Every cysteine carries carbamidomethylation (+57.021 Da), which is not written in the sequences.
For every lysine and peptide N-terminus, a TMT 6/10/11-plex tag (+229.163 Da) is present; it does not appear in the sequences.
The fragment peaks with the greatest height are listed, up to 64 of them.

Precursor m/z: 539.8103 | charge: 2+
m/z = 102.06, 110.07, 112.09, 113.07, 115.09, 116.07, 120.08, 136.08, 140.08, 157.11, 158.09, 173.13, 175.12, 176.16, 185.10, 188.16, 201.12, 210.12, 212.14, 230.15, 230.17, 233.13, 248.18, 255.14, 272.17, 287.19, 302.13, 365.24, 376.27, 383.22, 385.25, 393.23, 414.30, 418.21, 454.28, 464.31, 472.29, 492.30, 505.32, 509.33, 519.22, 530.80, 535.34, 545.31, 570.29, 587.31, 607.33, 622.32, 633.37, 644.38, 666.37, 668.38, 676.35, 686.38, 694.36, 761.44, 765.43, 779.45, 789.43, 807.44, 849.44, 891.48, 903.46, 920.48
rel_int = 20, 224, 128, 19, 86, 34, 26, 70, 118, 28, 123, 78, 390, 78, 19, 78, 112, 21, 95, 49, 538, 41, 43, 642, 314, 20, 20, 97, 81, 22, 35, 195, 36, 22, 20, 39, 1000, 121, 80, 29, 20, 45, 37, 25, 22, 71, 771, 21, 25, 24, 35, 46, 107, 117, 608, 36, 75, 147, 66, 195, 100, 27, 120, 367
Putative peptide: YVDSIPR
How sure: 0.99
Could also be: none in contention
Mods: only the fixed ones | Molecular formula: C46[13C]4H80N11[15N]O14 | Explained intensity: 74% | Backbone bonds with an ion: 6 of 6 | Precursor neutral mass: 1077.606 Da | Residues whose order the peaks leave open: none
Assignments: 472.29 y4 | 607.33 b3 | 255.14 y2-NH3 | 694.36 b4 | 230.17 intact tag | 175.12 y1 | 272.17 y2 | 393.23 b1 | 807.44 b5 | 779.45 a5 | 112.09 immonium R-NH3 | 158.09 y1-NH3 | 492.30 b2 | 686.38 y6 | 201.12 internal-SI | 676.35 b4-H2O | 365.24 a1 | 173.13 internal-SI-CO | 587.31 y5 | 136.08 immonium Y | 789.43 b5-H2O | 530.80 precursor-H2O(2+) | 464.31 a2 | 666.37 a4 | 385.25 y3 | 157.11 y1-H2O | 570.29 y5-NH3 | 454.28 y4-H2O | 302.13 internal-VDS

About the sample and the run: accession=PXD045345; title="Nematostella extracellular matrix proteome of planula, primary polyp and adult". The sample derives from Nematostella vectensis. Sample details: material: decellularized mesoglea (extracellular matrix). Digest: trypsin. The data come from Q Exactive.